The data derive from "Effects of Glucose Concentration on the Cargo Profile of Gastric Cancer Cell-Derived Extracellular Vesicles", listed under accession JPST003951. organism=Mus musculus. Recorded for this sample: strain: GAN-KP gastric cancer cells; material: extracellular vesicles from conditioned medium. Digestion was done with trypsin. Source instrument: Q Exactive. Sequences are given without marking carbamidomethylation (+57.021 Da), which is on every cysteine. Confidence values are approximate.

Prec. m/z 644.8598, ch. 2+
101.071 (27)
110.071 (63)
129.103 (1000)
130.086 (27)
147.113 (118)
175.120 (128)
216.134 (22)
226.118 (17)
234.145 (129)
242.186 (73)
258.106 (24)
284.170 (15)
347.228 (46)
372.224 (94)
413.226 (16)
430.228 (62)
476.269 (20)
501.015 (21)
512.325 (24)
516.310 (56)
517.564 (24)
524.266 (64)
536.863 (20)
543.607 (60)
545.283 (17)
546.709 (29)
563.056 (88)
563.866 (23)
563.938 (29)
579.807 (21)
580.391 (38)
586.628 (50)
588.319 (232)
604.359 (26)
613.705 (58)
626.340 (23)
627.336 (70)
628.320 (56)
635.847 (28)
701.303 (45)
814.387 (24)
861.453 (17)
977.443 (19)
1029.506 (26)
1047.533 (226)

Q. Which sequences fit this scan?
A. IKGEQEKELSK
Confidence: very high
Not ruled out: nothing close

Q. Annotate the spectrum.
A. 129.10 y1-H2O+; 588.32 y10++; 1047.53 y9+; 234.15 y2+; 147.11 y1+; 242.19 b2+; 524.27 y9++; 347.23 y3+; 635.85 precursor-H2O++; 130.09 y1-NH3+; 101.07 Q immonium; 604.36 y5+; 1029.51 y9-H2O+; 216.13 y2-H2O+; 579.81 y10-NH3++; 476.27 y4+; 861.45 y7+

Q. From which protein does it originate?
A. STE20-like serine/threonine-protein kinase (Slk, O54988), residues 905 to 915.

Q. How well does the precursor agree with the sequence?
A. theoretical_mz=644.8590; error=+1.3 ppm.

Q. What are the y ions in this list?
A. y1, y2, y3, y4, y5, y7, y9 and y10.